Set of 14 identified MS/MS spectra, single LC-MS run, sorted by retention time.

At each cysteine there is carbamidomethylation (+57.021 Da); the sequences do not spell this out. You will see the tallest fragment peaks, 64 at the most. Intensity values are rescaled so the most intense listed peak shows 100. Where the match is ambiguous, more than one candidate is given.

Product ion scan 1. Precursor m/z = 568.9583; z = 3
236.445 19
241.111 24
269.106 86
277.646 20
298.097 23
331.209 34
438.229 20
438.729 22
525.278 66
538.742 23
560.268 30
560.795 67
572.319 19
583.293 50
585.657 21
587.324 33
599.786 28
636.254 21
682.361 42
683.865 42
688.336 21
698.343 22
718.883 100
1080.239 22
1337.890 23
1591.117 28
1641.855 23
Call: MHADIAQQKVHDGVR, probability 0.90
Intensity explained: 51%
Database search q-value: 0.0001
Species: Chaetomium thermophilum
Residues whose order the peaks leave open: M1-H2, A3-K9, H11-D12, G13-R15
Assignments: y(3) at 331.209 | y(5) at 583.293 | y(6) at 682.361 | y(13)^2 at 718.883 | b(2) at 269.106 | y(9)-NH3^2 at 525.278 | y(10)-NH3^2 at 560.795 | a(2) at 241.111

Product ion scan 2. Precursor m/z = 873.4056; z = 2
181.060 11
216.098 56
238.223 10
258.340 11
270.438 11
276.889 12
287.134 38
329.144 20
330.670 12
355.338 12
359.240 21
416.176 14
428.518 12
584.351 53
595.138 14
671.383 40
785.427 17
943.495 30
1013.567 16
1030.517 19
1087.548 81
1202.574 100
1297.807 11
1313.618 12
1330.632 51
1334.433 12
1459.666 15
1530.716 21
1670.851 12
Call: SQAEQDGSASNSPQALR, probability 0.99
Intensity explained: 77%
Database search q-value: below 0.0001
Species: Chaetomium thermophilum
Residues whose order the peaks leave open: S1-Q2, A9-S10, P13-Q14, A15-R17
Assignments: y(3) at 359.240 | y(5) at 584.351 | y(6) at 671.383 | y(7) at 785.427 | y(9) at 943.495 | y(10) at 1030.517 | y(11) at 1087.548 | y(12) at 1202.574 | y(13) at 1330.632 | y(14) at 1459.666 | y(15) at 1530.716 | b(2) at 216.098 | b(3) at 287.134 | b(4) at 416.176 | int. QAE at 329.144

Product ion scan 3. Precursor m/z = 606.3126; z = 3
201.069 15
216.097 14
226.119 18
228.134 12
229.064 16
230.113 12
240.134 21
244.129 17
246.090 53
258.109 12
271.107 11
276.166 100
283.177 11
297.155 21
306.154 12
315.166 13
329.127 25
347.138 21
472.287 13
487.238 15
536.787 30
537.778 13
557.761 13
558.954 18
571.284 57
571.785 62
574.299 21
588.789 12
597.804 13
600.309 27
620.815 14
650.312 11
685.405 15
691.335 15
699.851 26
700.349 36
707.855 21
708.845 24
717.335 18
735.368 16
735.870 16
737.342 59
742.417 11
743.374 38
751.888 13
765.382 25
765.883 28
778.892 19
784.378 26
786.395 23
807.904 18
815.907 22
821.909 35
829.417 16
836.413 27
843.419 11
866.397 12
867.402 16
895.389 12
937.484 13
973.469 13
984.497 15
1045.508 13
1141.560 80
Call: AATAASAFRPRPGGAMER, probability 0.90
Intensity explained: 19%
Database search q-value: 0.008
Species: Chaetomium thermophilum
Residues whose order the peaks leave open: A5-F8, R9-R11, P12-E17
Assignments: y(7) at 717.335 | y(14)^2 at 751.888 | y(16)^3 at 558.954 | b(3) at 244.129 | b(4) at 315.166 | b(8) at 691.335 | b(17)^2 at 821.909 | y(13)-NH3^2 at 707.855 | y(14)-NH3^2 at 743.374 | y(15)-NH3^2 at 778.892 | b(3)-H2O at 226.119 | b(4)-H2O at 297.155 | precursor-H2O^3 at 600.309

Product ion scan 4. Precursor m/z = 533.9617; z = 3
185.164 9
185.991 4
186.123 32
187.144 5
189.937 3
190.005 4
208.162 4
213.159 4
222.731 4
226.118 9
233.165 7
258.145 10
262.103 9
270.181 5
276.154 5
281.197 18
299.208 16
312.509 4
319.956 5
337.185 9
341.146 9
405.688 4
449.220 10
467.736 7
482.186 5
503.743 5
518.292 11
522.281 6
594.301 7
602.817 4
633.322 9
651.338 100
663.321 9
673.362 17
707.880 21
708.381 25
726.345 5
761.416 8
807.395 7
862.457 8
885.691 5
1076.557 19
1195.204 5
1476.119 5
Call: GKLPQDVTKDEITR, probability 0.99
Intensity explained: 62%
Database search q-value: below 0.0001
Species: Chaetomium thermophilum
Residues whose order the peaks leave open: G1-K2, D6-V7, E11-R14
Assignments: y(4) at 518.292 | y(5) at 633.322 | y(6) at 761.416 | y(7) at 862.457 | y(9) at 1076.557 | y(10)^2 at 602.817 | y(11)^2 at 651.338 | y(12)^2 at 707.880 | b(2) at 186.123 | b(3) at 299.208 | y(10)-NH3^2 at 594.301 | b(3)-H2O at 281.197 | int. PQ at 226.118 | int. PQD at 341.146 | y(12)^2 isotope at 708.381

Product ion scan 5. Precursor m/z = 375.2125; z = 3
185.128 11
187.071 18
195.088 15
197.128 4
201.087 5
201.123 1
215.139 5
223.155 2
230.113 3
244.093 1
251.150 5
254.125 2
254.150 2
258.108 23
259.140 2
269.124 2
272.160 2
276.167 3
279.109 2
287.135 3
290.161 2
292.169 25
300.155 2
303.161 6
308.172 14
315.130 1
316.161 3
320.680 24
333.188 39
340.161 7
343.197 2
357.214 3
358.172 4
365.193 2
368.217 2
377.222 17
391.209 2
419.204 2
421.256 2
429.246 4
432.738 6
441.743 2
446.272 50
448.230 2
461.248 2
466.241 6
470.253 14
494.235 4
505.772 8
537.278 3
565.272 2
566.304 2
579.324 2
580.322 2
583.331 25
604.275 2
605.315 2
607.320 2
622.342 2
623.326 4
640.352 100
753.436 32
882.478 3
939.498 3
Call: LAGEIGHLGTR, probability 0.99
Intensity explained: 84%
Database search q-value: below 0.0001
Species: Chaetomium thermophilum
Residues whose order the peaks leave open: T10-R11
Assignments: y(2) at 276.167 | y(3) at 333.188 | y(4) at 446.272 | y(5) at 583.331 | y(5)^2 at 292.169 | y(6) at 640.352 | y(6)^2 at 320.680 | y(7) at 753.436 | y(7)^2 at 377.222 | y(8) at 882.478 | y(8)^2 at 441.743 | y(9) at 939.498 | y(9)^2 at 470.253 | y(10)^2 at 505.772 | b(2) at 185.128 | y(2)-NH3 at 259.140 | y(3)-NH3 at 316.161 | y(4)-NH3 at 429.246 | y(5)-NH3 at 566.304 | y(6)-H2O at 622.342 | y(6)-NH3 at 623.326 | y(7)-H2O^2 at 368.217 | y(8)-H2O^2 at 432.738 | y(9)-H2O^2 at 461.248 | int. GE at 187.071 | int. GH at 195.088 | int. HL-CO at 223.155 | int. HL at 251.150 | int. LGT-H2O at 254.150 | int. AGE at 258.108 | int. LGT at 272.160 | int. GEI at 300.155 | int. IGH at 308.172 | int. GHLG at 365.193 | int. IGHL at 421.256

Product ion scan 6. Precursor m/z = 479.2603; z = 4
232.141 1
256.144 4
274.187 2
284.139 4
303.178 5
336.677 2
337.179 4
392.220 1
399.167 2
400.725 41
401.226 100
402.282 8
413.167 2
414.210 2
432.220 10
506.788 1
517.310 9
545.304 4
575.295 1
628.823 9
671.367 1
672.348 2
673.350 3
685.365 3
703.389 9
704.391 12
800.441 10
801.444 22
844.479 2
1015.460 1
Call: IKLSHHQPAEDLLEAGR, probability 0.90
Intensity explained: 13%
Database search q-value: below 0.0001
Species: Chaetomium thermophilum
Residues whose order the peaks leave open: I1-Q7, P8-A9, E10-D11, G16-R17
Assignments: y(2) at 232.141 | y(3) at 303.178 | y(4) at 432.220 | y(5) at 545.304 | b(7) at 844.479 | b(9)^2 at 506.788 | b(11)^2 at 628.823 | b(12)^2 at 685.365 | y(4)-H2O at 414.210

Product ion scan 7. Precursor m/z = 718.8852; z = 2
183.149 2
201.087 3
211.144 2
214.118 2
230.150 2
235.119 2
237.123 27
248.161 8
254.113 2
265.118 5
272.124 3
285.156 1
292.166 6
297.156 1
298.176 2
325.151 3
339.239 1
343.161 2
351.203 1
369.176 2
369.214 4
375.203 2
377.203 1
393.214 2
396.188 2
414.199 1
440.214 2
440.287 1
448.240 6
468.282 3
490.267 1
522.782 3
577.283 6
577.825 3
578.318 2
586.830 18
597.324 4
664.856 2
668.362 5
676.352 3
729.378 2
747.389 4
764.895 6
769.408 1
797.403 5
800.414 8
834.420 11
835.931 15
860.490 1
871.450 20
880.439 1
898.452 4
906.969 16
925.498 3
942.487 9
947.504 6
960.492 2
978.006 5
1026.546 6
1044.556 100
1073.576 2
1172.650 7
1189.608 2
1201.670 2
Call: TYKPLSAVEAETK, probability 0.99
Intensity explained: 68%
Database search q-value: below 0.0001
Species: Chaetomium thermophilum
Residues whose order the peaks leave open: T12-K13
Assignments: y(2) at 248.161 | y(3) at 377.203 | y(4) at 448.240 | y(5) at 577.283 | y(6) at 676.352 | y(7) at 747.389 | y(8) at 834.420 | y(9) at 947.504 | y(10) at 1044.556 | y(10)^2 at 522.782 | y(11) at 1172.650 | y(11)^2 at 586.830 | y(12)^2 at 668.362 | b(2) at 265.118 | b(3) at 393.214 | b(4) at 490.267 | b(8) at 860.490 | b(11) at 1189.608 | y(2)-H2O at 230.150 | y(7)-H2O at 729.378 | y(10)-H2O at 1026.546 | y(11)-H2O^2 at 577.825 | y(11)-NH3^2 at 578.318 | b(3)-H2O at 375.203 | a(2) at 237.123 | int. PL-CO at 183.149 | int. EA at 201.087 | int. PL at 211.144 | int. YK at 292.166 | int. PLS at 298.176 | int. KPL at 339.239 | int. PLSA at 369.214 | int. PLSAV at 468.282 | int. PLSAVE at 597.324

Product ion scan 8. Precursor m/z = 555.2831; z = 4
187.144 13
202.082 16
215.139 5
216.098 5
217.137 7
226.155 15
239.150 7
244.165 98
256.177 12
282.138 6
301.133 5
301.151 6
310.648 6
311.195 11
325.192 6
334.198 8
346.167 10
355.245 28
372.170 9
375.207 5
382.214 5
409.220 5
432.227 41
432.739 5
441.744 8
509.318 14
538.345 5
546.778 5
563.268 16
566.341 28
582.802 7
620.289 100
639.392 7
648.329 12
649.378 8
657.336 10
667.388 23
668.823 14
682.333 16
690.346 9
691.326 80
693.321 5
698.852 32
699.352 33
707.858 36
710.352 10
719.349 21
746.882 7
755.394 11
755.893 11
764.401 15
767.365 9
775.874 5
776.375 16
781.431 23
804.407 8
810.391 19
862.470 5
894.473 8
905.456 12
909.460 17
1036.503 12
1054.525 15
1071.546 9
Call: VRVPGGTNTGDKMTLAGMGMPK, probability 0.99
Intensity explained: 83%
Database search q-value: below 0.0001
Species: Chaetomium thermophilum
Residues whose order the peaks leave open: V1-R2, P4-G5, G10-D11, P21-K22
Assignments: y(2) at 244.165 | y(3) at 375.207 | y(4) at 432.227 | y(5) at 563.268 | y(5)^2 at 282.138 | y(6) at 620.289 | y(6)^2 at 310.648 | y(7) at 691.326 | y(7)^2 at 346.167 | y(8) at 804.407 | y(9) at 905.456 | y(10) at 1036.503 | y(11)^2 at 582.802 | y(13)^2 at 668.823 | y(14)^2 at 719.349 | y(15)^2 at 776.375 | b(2) at 256.177 | b(3) at 355.245 | b(5) at 509.318 | b(6) at 566.341 | b(7) at 667.388 | b(7)^2 at 334.198 | b(8) at 781.431 | b(9)^2 at 441.744 | b(11) at 1054.525 | b(13)^2 at 657.336 | b(14)^2 at 707.858 | b(15)^2 at 764.401 | y(2)-H2O at 226.155 | y(15)-H2O^2 at 767.365 | b(2)-NH3 at 239.150 | b(7)-H2O at 649.378 | b(7)-H2O^2 at 325.192 | b(8)-H2O^2 at 382.214 | b(9)-H2O^2 at 432.739 | b(13)-H2O^2 at 648.329 | b(14)-H2O^2 at 698.852 | b(14)-NH3^2 at 699.352 | b(15)-H2O^2 at 755.394 | b(15)-NH3^2 at 755.893 | a(6) at 538.345 | a(7) at 639.392 | int. TL-CO at 187.144 | int. TL at 215.139 | int. TN at 216.098
Probable co-eluting peptide: SNVQCLFSR (2+, m/z 555.77): b(2) at 202.082 | b(3) at 301.151 | y(3) at 409.220 | y(5) at 682.333 | y(6) at 810.391 | y(7) at 909.460

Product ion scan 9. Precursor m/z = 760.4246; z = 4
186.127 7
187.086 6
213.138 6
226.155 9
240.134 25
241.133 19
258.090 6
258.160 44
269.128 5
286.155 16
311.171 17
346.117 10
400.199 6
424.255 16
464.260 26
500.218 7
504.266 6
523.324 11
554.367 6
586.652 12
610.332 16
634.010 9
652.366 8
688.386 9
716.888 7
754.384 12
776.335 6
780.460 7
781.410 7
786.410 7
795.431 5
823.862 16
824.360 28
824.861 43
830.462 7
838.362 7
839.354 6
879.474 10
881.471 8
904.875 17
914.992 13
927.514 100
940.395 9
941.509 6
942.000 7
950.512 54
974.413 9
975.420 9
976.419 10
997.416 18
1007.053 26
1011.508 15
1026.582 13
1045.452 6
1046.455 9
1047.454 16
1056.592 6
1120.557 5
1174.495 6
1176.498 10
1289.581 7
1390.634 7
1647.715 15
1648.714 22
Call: KTVPKPEPPKSEPSSPAAAIVPAAALVEEK, probability 0.90
Intensity explained: 45%
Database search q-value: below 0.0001
Species: Chaetomium thermophilum
Residues whose order the peaks leave open: K1-K5, P6-E7, P8-S15, P16-A17, A25-L26, V27-K30
Assignments: y(4) at 504.266 | y(6) at 688.386 | y(8) at 830.462 | y(9) at 927.514 | y(9)^2 at 464.260 | y(10) at 1026.582 | b(5) at 554.367 | b(7) at 780.460 | b(15)^2 at 795.431 | b(17)^2 at 879.474 | b(17)^3 at 586.652 | b(18)^2 at 914.992 | b(18)^3 at 610.332 | b(19)^2 at 950.512 | b(19)^3 at 634.010 | b(20)^2 at 1007.053 | b(21)^2 at 1056.592 | b(19)-H2O^2 at 941.509 | b(19)-NH3^2 at 942.000 | int. PAA at 240.134 | int. PAAA at 311.171 | int. PAAAI at 424.255 | int. PAAAIV at 523.324
Probable co-eluting peptide: WVNACPCTLEAHEECMLR (3+, m/z 759.33): b(2) at 286.155 | b(3) at 400.199 | y(7) at 974.413 | y(8) at 1045.452 | y(9) at 1174.495

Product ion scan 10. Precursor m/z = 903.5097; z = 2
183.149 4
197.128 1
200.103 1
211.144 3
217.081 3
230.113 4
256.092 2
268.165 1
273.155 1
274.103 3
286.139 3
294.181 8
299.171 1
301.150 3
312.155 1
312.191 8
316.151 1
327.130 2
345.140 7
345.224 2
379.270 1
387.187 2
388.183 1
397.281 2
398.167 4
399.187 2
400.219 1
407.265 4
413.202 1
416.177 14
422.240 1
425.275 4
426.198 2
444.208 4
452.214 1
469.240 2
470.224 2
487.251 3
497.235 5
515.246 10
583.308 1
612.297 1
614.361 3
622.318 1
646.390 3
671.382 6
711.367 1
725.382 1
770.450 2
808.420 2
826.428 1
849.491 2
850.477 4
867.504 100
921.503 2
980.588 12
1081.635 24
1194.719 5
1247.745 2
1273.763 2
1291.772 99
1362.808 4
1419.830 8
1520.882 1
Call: AVDTGAPITIPVGPATLGR, probability 0.99
Intensity explained: 87%
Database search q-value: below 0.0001
Species: Chaetomium thermophilum
Residues whose order the peaks leave open: A1-D3, P14-T16, L17-R19
Assignments: y(3) at 345.224 | y(6) at 614.361 | y(7) at 671.382 | y(8) at 770.450 | y(9) at 867.504 | y(10) at 980.588 | y(11) at 1081.635 | y(12) at 1194.719 | y(13) at 1291.772 | y(13)^2 at 646.390 | y(14) at 1362.808 | y(15) at 1419.830 | y(16) at 1520.882 | b(3) at 286.139 | b(4) at 387.187 | b(5) at 444.208 | b(6) at 515.246 | b(7) at 612.297 | b(8) at 725.382 | b(9) at 826.428 | y(9)-H2O at 849.491 | y(9)-NH3 at 850.477 | y(13)-H2O at 1273.763 | b(5)-H2O at 426.198 | b(6)-H2O at 497.235 | b(9)-H2O at 808.420 | b(10)-H2O at 921.503 | a(6) at 487.251 | int. PI-CO at 183.149 | int. PV at 197.128 | int. PI at 211.144 | int. DT at 217.081 | int. TGA at 230.113 | int. DTG-H2O at 256.092 | int. DTG at 274.103 | int. PIT-H2O at 294.181 | int. PIT at 312.191 | int. VDT at 316.151 | int. DTGA at 345.140 | int. PVGPA at 422.240 | int. PITI at 425.275

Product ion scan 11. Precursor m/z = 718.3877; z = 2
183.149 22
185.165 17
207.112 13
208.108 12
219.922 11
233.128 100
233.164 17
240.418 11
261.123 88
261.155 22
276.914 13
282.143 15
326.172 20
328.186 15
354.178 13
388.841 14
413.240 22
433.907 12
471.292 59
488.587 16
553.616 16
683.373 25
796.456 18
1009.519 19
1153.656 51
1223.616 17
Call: IVDVGSVITEFEK, probability 0.90
Intensity explained: 10%
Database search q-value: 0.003
Species: Chaetomium thermophilum
Residues whose order the peaks leave open: I1-V2, G5-K13
Assignments: y(9) at 1009.519 | y(11) at 1223.616 | b(3) at 328.186 | a(2) at 185.165

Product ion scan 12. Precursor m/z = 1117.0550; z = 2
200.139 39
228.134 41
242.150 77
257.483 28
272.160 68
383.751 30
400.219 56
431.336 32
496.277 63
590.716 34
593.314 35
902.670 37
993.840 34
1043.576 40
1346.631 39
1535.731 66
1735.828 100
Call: SAIQVAQDDDFTLYAVTTFK, probability 0.90
Intensity explained: 36%
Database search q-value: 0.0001
Species: Chaetomium thermophilum
Residues whose order the peaks leave open: S1-I3, V5-Q7, D8-F11, T12-V16, T17-K20
Assignments: y(4) at 496.277 | y(9) at 1043.576 | y(13) at 1535.731 | b(3) at 272.160 | b(4) at 400.219

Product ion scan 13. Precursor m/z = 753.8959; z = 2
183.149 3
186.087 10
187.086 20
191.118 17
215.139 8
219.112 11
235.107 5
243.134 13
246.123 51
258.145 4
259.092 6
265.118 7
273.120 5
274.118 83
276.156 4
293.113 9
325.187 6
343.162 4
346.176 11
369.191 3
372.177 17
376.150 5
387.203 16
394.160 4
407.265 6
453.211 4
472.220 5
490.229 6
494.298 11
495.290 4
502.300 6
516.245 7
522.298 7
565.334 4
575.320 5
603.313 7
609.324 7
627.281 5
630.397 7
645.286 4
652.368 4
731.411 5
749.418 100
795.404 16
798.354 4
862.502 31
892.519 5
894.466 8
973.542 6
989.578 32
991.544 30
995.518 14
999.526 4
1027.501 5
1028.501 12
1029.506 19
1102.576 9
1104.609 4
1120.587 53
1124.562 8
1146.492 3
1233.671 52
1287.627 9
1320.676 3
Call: SWLEELPSASFLK, probability 0.99
Intensity explained: 64%
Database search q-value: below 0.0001
Species: Chaetomium thermophilum
Residues whose order the peaks leave open: S1-W2, F11-K13
Assignments: y(3) at 407.265 | y(4) at 494.298 | y(5) at 565.334 | y(6) at 652.368 | y(7) at 749.418 | y(8) at 862.502 | y(9) at 991.544 | y(10) at 1120.587 | y(11) at 1233.671 | b(2) at 274.118 | b(3) at 387.203 | b(4) at 516.245 | b(5) at 645.286 | y(7)-H2O at 731.411 | y(9)-H2O at 973.542 | y(10)-H2O at 1102.576 | b(3)-H2O at 369.191 | b(5)-H2O at 627.281 | a(2) at 246.123 | int. LE-CO at 215.139 | int. SF at 235.107 | int. LE at 243.134 | int. EE at 259.092 | int. PSAS at 343.162 | int. LEE at 372.177 | int. PSASF at 490.229 | int. PSASFL at 603.313
Probable co-eluting peptide: AFYETVWSFVEK (2+, m/z 753.37): b(2) at 219.112 | y(2) at 276.156 | y(5) at 609.324 | y(6) at 795.404 | y(7) at 894.466 | y(8) at 995.518 | y(9) at 1124.562 | y(10) at 1287.627

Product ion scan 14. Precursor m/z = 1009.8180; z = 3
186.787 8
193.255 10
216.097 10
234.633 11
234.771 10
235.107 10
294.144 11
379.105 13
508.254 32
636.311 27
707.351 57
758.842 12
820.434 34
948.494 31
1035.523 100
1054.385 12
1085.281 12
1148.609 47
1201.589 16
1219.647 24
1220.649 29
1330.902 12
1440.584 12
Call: VFDAYKASYGVEDAEYAISQLAQTTMR, probability 0.90
Intensity explained: 77%
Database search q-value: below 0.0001
Species: Chaetomium thermophilum
Residues whose order the peaks leave open: V1-V11, E12-Y16, T24-R27
Assignments: y(4) at 508.254 | y(5) at 636.311 | y(6) at 707.351 | y(7) at 820.434 | y(8) at 948.494 | y(9) at 1035.523 | y(10) at 1148.609 | y(11) at 1219.647 | b(11) at 1201.589 | int. SQ at 216.097 | int. AY at 235.107 | y(11) isotope at 1220.649

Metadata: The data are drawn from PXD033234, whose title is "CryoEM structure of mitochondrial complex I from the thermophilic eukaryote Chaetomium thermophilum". Organism(s): Thermochaetoides thermophila. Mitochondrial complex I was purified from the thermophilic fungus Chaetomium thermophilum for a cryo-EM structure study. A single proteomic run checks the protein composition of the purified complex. Purified complex I reduced with TCEP, alkylated with IAA, digested on S-Trap, C18 desalted; nanoLC on 50 cm C18 column, 45 min gradient, Orbitrap Fusion Lumos data-dependent HCD. The proteins underwent trypsin digestion. Fragmentation by HCD; spectra measured on Orbitrap Fusion Lumos.